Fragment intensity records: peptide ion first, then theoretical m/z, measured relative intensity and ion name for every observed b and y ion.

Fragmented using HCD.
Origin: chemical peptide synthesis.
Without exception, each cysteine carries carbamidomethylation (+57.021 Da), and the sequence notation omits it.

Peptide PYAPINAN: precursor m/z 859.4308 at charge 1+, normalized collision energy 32
[528.28] 100 <y5> | [332.16] 53 <b3> | [261.12] 36 <b2> | [599.31] 28 <y6> | [318.14] 27 <y3> | [542.30] 23 <b5> | [429.21] 21 <b4> | [727.38] 12 <b7>
[656.34] 10 <b6>

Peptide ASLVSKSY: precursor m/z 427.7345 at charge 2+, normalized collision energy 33
[484.24] 100 <y4> | [583.31] 77 <y5> | [397.21] 43 <y3> | [159.08] 36 <b2> | [696.39] 17 <y6> | [182.08] 16 <y1> | [269.11] 14 <y2> | [272.16] 7 <b3>
[783.42] 6 <y7>

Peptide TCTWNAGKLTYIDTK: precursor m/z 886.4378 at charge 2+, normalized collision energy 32
[248.16] 100 <y2> | [262.09] 57 <b2> | [147.11] 42 <y1> | [363.19] 38 <y3> | [363.13] 36 <b3> | [740.38] 32 <y6> | [1223.66] 27 <y11> | [853.47] 26 <y7>
[1038.58] 25 <y9> | [1109.62] 23 <y10> | [476.27] 20 <y4> | [755.90] 20 <y13^2> | [639.33] 18 <y5> | [705.37] 15 <y12^2> | [1510.79] 14 <y13> | [1524.72] 14 <b13>
[981.56] 11 <y8> | [734.29] 10 <b6> | [1133.54] 9 <b10>

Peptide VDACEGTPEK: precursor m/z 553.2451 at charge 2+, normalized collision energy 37
[373.21] 100 <y3> | [215.10] 49 <b2> | [891.39] 27 <y8> | [1006.41] 26 <y9> | [660.32] 23 <y6> | [531.28] 20 <y5> | [820.35] 18 <y7> | [147.11] 12 <y1>
[286.14] 8 <b3> | [276.16] 7 <y2> | [474.26] 7 <y4> | [410.68] 5 <y7^2>

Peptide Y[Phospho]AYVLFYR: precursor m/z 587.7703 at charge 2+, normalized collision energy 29
[598.33] 100 <y4> | [697.40] 57 <y5> | [485.25] 43 <y3> | [860.47] 42 <y6> | [478.14] 34 <b3> | [315.07] 33 <b2> | [338.18] 17 <y2> | [175.12] 7 <y1>
[577.21] 7 <b4> | [931.50] 7 <y7> | [430.74] 2 <y6^2> | [690.29] 2 <b5>

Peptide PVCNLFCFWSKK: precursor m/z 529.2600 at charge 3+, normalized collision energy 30
[855.42] 100 <y6> | [584.29] 78 <b5> | [471.20] 58 <b4> | [695.33] 53 <y10^2> | [548.32] 41 <y4> | [744.86] 36 <y11^2> | [362.24] 31 <y3> | [1002.49] 29 <y7>
[731.35] 23 <b6> | [428.21] 21 <y6^2> | [147.11] 18 <y1> | [501.75] 15 <y7^2> | [197.13] 13 <b2> | [357.16] 12 <b3> | [275.21] 11 <y2> | [348.20] 11 <y5^2>
[558.29] 4 <y8^2> | [615.31] 4 <y9^2> | [891.39] 3 <b7> | [1115.57] 3 <y8>

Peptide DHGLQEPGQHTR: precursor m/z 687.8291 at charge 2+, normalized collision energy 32
[253.09] 100 <b2> | [695.36] 87 <y6> | [1122.57] 73 <y10> | [310.11] 53 <b3> | [952.46] 34 <y8> | [680.30] 24 <b6> | [824.40] 23 <y7> | [630.32] 18 <y11^2>
[423.20] 17 <b4> | [1065.54] 15 <y9> | [551.26] 10 <b5> | [175.12] 8 <y1> | [413.23] 7 <y3> | [276.17] 6 <y2>

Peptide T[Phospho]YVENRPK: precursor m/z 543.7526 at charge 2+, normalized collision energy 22
[453.25] 100 <y7^2> | [643.35] 82 <y5> | [742.42] 68 <y6> | [514.31] 34 <y4> | [905.48] 34 <y7> | [444.15] 26 <b3> | [345.08] 20 <b2> | [371.71] 20 <y6^2>
[244.17] 17 <y2> | [400.27] 11 <y3> | [843.34] 10 <b6>

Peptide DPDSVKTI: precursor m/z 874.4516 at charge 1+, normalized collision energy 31
[759.42] 100 <y7> | [415.15] 79 <b4> | [361.24] 74 <y3> | [743.36] 40 <b7> | [328.11] 36 <b3> | [514.21] 33 <b5> | [213.09] 19 <b2> | [642.31] 14 <b6>
[547.34] 12 <y5> | [233.15] 11 <y2>

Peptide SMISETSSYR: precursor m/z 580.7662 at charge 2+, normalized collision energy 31
[829.37] 100 <y7> | [942.45] 44 <y8> | [219.08] 42 <b2> | [613.29] 26 <y5> | [742.34] 22 <y6> | [512.25] 12 <y4> | [332.16] 6 <b3> | [175.12] 5 <y1>
[419.20] 3 <b4> | [425.21] 3 <y3> | [338.18] 2 <y2> | [471.73] 2 <y8^2>

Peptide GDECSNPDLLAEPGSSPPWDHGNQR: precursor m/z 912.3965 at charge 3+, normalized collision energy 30
[717.83] 100 <y13^2> | [553.76] 57 <y9^2> | [611.30] 57 <y5> | [1434.65] 53 <y13> | [1106.51] 48 <y9> | [1036.99] 45 <y19^2> | [1009.46] 20 <y8> | [817.87] 15 <y15^2>
[474.24] 14 <y4> | [726.33] 12 <y6> | [874.41] 12 <y16^2> | [302.10] 11 <b3> | [1193.54] 10 <y10> | [173.06] 9 <b2> | [597.28] 8 <y10^2> | [782.35] 8 <y14^2>
[930.95] 8 <y17^2> | [462.13] 7 <b4> | [505.23] 7 <y8^2> | [175.12] 6 <y1> | [1337.60] 6 <y12> | [663.20] 4 <b6> | [1634.73] 4 <y15> | [669.30] 3 <y12^2>
[1101.45] 3 <b10> | [1563.69] 3 <y14> | [549.16] 2 <b5> | [640.79] 2 <y11^2> | [988.37] 2 <b9> | [1137.53] 2 <y21^2>

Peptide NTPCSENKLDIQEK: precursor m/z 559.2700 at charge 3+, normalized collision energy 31
[632.33] 100 <y5> | [745.41] 63 <y6> | [517.30] 28 <y4> | [147.11] 15 <y1> | [558.80] 15 <y9^2> | [276.16] 14 <y2> | [404.21] 13 <y3> | [466.20] 13 <b8^2>
[730.86] 13 <y12^2> | [689.26] 12 <b6> | [494.28] 8 <y8^2> | [781.38] 8 <y13^2> | [682.33] 7 <y11^2> | [602.31] 5 <y10^2> | [931.39] 5 <b8> | [522.74] 4 <b9^2>
[580.26] 3 <b10^2> | [803.30] 3 <b7> | [373.21] 2 <y6^2> | [437.26] 2 <y7^2> | [987.55] 2 <y8>

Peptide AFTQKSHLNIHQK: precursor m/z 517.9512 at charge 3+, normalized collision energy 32
[667.37] 100 <y11^2> | [219.11] 31 <b2> | [445.25] 25 <y7^2> | [639.36] 22 <y5> | [147.11] 16 <y1> | [976.53] 16 <y8> | [412.23] 15 <y3> | [752.44] 15 <y6>
[552.82] 14 <y9^2> | [275.17] 13 <y2> | [740.90] 11 <y12^2> | [488.77] 10 <y8^2> | [616.85] 9 <y10^2> | [889.50] 8 <y7> | [400.71] 5 <b7^2> | [525.31] 5 <y4>
[320.16] 4 <b3> | [514.27] 4 <b9^2> | [703.37] 4 <b12^2> | [1104.63] 4 <y9>